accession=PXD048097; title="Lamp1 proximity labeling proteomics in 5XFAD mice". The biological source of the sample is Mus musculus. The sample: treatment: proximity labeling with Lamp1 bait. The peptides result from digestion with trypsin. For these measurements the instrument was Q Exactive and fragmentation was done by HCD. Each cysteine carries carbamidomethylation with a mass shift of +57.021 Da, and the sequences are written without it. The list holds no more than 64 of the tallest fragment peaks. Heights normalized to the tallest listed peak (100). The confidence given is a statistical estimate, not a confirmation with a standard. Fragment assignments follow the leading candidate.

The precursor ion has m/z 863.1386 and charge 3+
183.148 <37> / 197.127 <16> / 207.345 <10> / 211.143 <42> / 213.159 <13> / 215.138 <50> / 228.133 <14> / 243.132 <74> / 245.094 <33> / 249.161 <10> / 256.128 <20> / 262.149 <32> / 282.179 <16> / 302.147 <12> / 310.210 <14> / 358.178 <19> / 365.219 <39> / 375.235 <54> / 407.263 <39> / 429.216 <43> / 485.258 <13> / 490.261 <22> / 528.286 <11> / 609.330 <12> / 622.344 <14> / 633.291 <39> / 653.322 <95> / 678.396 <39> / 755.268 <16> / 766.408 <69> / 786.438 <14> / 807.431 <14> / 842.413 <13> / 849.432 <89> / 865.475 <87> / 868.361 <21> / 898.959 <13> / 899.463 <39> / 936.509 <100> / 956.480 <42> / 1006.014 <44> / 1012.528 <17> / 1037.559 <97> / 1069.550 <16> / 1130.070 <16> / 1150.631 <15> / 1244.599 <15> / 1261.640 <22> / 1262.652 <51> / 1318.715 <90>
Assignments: VL internal at 213.159; a2+ at 215.138; AVG internal at 228.133; b2+ at 243.132; PM(+15.99) internal at 245.094; SPA internal at 256.128; y2+ at 262.149; PAL internal at 282.179; PM(+15.99)L internal at 358.178; y3+ at 375.235; PM(+15.99)LA internal at 429.216; b4+ at 485.258; y4+ at 490.261; PM(+15.99)LAV internal at 528.286; y5+ at 653.322; y6+ at 766.408; b7+ at 842.413; y7+ at 865.475; y8+ at 936.509; b9+ at 1012.528; y9+ at 1037.559; b10+ at 1069.550; y10+ at 1150.631; y12+ at 1318.715
Putative IDs:
- ELLEPM(+15.99)LAVGLSPALTAVLYDLSR (confidence 0.99)
Elemental formula: C117H195N27O36S; Calculated monoisotopic mass: 2586.3979 Da; Precursor error: -1.5 ppm; Intensity explained: 58%; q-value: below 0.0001; Measured neutral mass: 2586.394 Da; Order taken from the database: E1-L2, L3-E4, P5-L7, A8-V9, L11-S12, P13-A14, S23-R24